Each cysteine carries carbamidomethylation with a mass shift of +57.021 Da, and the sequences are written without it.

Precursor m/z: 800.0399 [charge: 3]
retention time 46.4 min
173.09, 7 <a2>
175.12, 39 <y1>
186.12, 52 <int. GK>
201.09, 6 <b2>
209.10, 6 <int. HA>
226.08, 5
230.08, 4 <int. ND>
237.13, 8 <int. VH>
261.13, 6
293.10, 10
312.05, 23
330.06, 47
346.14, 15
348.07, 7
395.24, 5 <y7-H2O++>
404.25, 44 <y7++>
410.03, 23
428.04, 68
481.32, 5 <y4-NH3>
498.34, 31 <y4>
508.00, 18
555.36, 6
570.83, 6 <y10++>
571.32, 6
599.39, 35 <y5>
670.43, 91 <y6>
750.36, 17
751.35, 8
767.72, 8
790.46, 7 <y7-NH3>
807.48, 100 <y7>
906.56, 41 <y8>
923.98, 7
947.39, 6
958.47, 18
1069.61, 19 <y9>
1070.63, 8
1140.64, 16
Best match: AEGKS[Phospho]EFAENDAYVHATPLIR
Estimated probability: 90%
Lower-ranked matches: nothing close
Mods: phosphorylation on S5
Calculated monoisotopic mass: 2397.1002 Da
Error: -1.0 ppm
Bonds covered: 9 of 20
Precursor neutral mass: 2397.098 Da

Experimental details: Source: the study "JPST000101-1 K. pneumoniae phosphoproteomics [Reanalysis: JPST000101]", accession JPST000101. Sample species: Klebsiella pneumoniae. Recorded for this sample: extract: phosphopeptide enrichment. The digest was prepared with trypsin. Data acquired on TripleTOF 5600.